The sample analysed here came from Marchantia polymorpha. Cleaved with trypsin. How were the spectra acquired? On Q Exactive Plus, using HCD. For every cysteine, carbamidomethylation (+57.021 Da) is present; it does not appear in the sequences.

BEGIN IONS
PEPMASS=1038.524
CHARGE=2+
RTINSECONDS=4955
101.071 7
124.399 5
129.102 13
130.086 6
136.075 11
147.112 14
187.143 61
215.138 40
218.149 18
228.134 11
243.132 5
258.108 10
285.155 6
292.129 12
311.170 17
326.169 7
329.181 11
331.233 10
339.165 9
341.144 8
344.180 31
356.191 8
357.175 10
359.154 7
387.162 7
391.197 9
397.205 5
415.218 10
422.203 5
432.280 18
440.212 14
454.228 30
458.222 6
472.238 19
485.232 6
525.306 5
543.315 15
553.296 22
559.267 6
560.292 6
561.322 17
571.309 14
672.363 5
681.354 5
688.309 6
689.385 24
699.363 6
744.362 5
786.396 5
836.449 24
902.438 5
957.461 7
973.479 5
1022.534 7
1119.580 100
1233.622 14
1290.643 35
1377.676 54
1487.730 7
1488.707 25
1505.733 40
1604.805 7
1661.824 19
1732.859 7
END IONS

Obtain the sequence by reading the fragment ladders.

The precursor has m/z 1038.524 and charge 2+, which gives a neutral mass of 2075.033 Da.

For the y series, read from the C-terminus and start from water plus a proton (19.018):
y1 147.112: +128.094 = K
y2 218.149: +71.037 = A
y3 331.233: +113.084 = L/I
y4 432.280: +101.047 = T
y5 561.322: +129.042 = E
y6 689.385: +128.063 = Q
y7 836.449: +147.064 = F
y8 1022.534: +186.085 = W
y9 1119.580: +97.046 = P
y10 1233.622: +114.042 = N
y11 1290.643: +57.021 = G
y12 1377.676: +87.033 = S
y13 1505.733: +128.057 = Q
y14 1604.805: +99.072 = V
y15 1661.824: +57.019 = G
y16 1732.859: +71.035 = A
Gap between the last y ion and the whole peptide (MH+): 343.18 = a gap (residues unknown)

From a start of one proton (1.007), the b ions read from the N-terminal end:
b2 215.138: +214.131 = a gap that could be L/I + T
b3 344.180: +129.042 = E
b4 415.218: +71.038 = A
b5 472.238: +57.020 = G
b6 571.309: +99.071 = V
b7 699.363: +128.054 = Q
b8 786.396: +87.033 = S
b10 957.461: +171.065 = a gap that could be G + N

The steps fix [214.131 Da]EAGVQSGNPWFQETLAK, where a mass stands for residues that they leave open. L is written for L/I.

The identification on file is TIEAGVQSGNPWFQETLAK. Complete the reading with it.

The gap of 214.131 is TI, calculated 214.132.
Its calculated mass is 2075.032 Da, and the precursor gives 2075.033.

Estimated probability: 99%
Ions assigned: 101.071 [Q immonium]; 129.102 [y(1)-18]; 130.086 [y(1)-17]; 147.112 [y(1)]; 187.143 [a(2)]; 215.138 [b(2)]; 218.149 [y(2)]; 228.134 [internal VQ]; 243.132 [internal IE]; 258.108 [internal QE]; 285.155 [internal GVQ]; 326.169 [b(3)-18]; 331.233 [y(3)]; 341.144 [internal QET-18]; 344.180 [b(3)]; 356.191 [internal AGVQ]; 357.175 [internal EAGV]; 359.154 [internal QET]; 387.162 [internal QSGN]; 397.205 [b(4)-18]; 415.218 [b(4)]; 432.280 [y(4)]; 454.228 [b(5)-18]; 472.238 [b(5)]; 543.315 [y(5)-18]; 553.296 [b(6)-18]; 559.267 [internal PWFQ]; 560.292 [y(9)^2+]; 561.322 [y(5)]; 571.309 [b(6)]; 681.354 [b(7)-18]; 688.309 [internal PWFQE]; 689.385 [y(6)]; 699.363 [b(7)]; 744.362 [y(13)-18^2+]; 786.396 [b(8)]; 836.449 [y(7)]; 957.461 [b(10)]; 1022.534 [y(8)]; 1119.580 [y(9)]; 1233.622 [y(10)]; 1290.643 [y(11)]; 1377.676 [y(12)]; 1487.730 [y(13)-18]; 1488.707 [y(13)-17]; 1505.733 [y(13)]; 1604.805 [y(14)]; 1661.824 [y(15)]; 1732.859 [y(16)]